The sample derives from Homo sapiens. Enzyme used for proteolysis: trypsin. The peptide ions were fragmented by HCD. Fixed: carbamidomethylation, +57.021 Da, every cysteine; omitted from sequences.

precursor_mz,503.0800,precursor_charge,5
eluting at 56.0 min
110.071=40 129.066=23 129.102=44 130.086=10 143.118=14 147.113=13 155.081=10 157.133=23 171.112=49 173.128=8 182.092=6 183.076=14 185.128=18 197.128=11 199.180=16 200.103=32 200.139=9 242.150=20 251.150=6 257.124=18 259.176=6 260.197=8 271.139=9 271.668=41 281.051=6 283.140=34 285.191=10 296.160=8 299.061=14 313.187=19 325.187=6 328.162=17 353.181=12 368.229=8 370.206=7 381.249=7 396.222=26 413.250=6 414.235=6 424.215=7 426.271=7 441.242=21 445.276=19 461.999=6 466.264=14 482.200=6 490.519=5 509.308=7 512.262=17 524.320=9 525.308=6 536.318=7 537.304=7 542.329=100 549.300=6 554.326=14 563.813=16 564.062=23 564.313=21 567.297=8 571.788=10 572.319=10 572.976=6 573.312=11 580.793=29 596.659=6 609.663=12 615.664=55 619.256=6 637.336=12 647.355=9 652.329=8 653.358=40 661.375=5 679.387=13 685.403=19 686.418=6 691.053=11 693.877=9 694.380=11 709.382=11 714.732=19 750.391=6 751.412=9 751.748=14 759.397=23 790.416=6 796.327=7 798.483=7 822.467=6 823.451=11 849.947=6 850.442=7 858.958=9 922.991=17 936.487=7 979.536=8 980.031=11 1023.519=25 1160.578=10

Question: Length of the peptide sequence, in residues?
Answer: The peptide has 24 residues.

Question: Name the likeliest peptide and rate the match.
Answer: LGAQALLGAAKMLLHSEQHPGQLK
Match confidence: 99%
Close rivals: none in contention

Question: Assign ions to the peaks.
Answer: 542.329 (y5+), 615.664 (y17+++), 171.112 (b2+), 129.102 (y1-H2O+), 271.668 (y5++), 653.358 (y18+++), 110.071 (imm. H), 283.140 (internal PGQ), 200.103 (internal AQ), 580.793 (y10++), 396.222 (internal PGQL), 1023.519 (y9+), 157.133 (internal AL-CO), 129.066 (internal GA), 759.397 (y13++), 441.242 (b5+), 242.150 (b3+), 445.276 (y4+), 313.187 (internal QAL), 714.732 (y20+++), 257.124 (internal GAQ), 185.128 (internal AL), 328.162 (internal GAQA), 922.991 (y17++), 512.262 (y9++), 554.326 (b6+), 143.118 (a2+), 147.113 (y1+), 679.387 (y6+), 353.181 (b4-NH3+), 637.336 (y11++), 691.053 (y19+++), 694.380 (y12++ isotope), 823.451 (y14++), 573.312 (y15+++ isotope), 980.031 (y18++ isotope), 130.086 (y1-NH3+), 571.788 (y10-H2O++), 1160.578 (y10+), 155.081 (internal PG), 200.139 (internal AK), 693.877 (y12++), 271.139 (internal AQA), 858.958 (y15++), 260.197 (y2+), 979.536 (y18++), 537.304 (b6-NH3+), 370.206 (b4+), 850.442 (y15-NH3++), 424.215 (b5-NH3+), 936.487 (y8+), 426.271 (internal QALL), 536.318 (b6-H2O+), 549.300 (y14+++), 596.659 (y16+++), 750.391 (y13-H2O++), 525.308 (y5-NH3+), 572.976 (y15+++), 482.200 (internal HSEQ), 790.416 (y7-NH3+), 251.150 (internal LH), 413.250 (a5+)

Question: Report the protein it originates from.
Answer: Pyrroline-5-carboxylate reductase 1, mitochondrial (PYCR1, P32322), residues 205 to 228.

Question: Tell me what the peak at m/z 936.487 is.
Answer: m/z: 936.487 | Ion: y8+ | Description: the last 8 residues (EQHPGQLK), charge 1+